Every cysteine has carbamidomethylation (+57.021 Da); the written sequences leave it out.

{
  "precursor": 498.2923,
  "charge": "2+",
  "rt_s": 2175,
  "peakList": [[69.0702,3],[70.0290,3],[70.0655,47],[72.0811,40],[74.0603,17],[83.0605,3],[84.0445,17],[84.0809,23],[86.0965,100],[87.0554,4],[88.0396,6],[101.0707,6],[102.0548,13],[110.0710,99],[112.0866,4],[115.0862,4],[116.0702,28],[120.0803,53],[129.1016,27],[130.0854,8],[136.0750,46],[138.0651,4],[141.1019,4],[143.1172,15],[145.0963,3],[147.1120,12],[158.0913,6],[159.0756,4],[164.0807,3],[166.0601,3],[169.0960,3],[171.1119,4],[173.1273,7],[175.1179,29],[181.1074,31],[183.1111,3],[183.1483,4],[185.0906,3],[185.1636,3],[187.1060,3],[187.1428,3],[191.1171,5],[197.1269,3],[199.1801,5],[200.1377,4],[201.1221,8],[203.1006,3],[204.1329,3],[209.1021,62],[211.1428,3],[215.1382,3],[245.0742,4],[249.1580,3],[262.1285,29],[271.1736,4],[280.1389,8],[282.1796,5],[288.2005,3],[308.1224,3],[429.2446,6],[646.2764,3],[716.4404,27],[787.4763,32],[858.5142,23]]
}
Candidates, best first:
* HAAPLAFLR, secure
Modifications: none
Matched intensity: 62%
Source protein: Aminoacyl-transfer RNA synthetases class-II family profile domain-containing protein (PTTT1_LOCUS48171, A0A8J9T5N6)
Order taken from the database: P4-F7
Peaks accounted for: 175.1179 -> y1, 288.2005 -> y2, 716.4404 -> y6, 787.4763 -> y7, 858.5142 -> y8, 209.1021 -> b2, 280.1389 -> b3, 158.0913 -> y1-NH3, 271.1736 -> y2-NH3, 262.1285 -> b3-H2O, 181.1074 -> a2, 141.1019 -> internal-AP-CO, 169.0960 -> internal-AP, 183.1483 -> internal-PL-CO, 211.1428 -> internal-PL, 282.1796 -> internal-APL, 429.2446 -> internal-PLAF, 70.0655 -> imm. P, 86.0965 -> imm. L/I, 110.0710 -> imm. H, 112.0866 -> imm. R-NH3, 120.0803 -> imm. F

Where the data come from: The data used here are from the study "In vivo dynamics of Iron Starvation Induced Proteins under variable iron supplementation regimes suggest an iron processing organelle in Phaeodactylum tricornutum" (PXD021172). Sample organism: Phaeodactylum tricornutum. The sample: material: cells. Enzymatic digestion was performed using trypsin. Instrument for these spectra: Q Exactive Plus.